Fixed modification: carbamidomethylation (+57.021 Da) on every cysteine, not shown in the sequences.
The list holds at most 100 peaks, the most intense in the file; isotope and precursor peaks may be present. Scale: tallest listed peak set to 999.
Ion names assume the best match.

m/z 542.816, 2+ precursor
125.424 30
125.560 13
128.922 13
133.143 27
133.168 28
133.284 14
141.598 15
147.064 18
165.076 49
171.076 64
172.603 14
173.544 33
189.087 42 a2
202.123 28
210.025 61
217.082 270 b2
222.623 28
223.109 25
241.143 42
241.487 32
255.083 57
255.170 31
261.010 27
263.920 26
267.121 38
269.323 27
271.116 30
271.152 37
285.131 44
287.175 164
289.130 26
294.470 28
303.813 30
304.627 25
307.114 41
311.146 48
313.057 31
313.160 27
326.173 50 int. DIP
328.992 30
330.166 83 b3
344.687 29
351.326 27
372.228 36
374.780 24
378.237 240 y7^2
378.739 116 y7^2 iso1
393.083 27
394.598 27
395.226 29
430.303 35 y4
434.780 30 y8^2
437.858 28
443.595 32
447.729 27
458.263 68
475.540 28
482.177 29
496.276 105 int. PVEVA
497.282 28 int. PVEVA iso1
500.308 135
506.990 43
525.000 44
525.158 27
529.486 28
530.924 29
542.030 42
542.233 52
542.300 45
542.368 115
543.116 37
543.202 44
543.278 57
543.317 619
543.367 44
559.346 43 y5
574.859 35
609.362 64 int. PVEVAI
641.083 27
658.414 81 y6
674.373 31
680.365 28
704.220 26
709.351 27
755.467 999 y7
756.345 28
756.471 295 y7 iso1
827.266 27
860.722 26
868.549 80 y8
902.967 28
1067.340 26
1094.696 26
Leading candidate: TDIPVEVAIK, 0.99
Formula: C49H85N11O16
Calculated monoisotopic mass: 1083.6176 Da
Bond coverage: 5 of 9
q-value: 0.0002
Source protein: Transporter (cbdbA1240, A0A916NVP7)
Species: Dehalococcoides mccartyi
Order not shown by the fragments: T1-D2, V7-K10

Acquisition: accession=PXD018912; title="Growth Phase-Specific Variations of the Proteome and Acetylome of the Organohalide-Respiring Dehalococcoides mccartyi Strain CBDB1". Material from Dehalococcoides mccartyi CBDB1 was analysed. The sample: strain: CBDB1; material: cells; medium: carbonate-buffered synthetic medium with acetate, hydrogen and 1,2,3-trichlorobenzene. Enzyme: trypsin.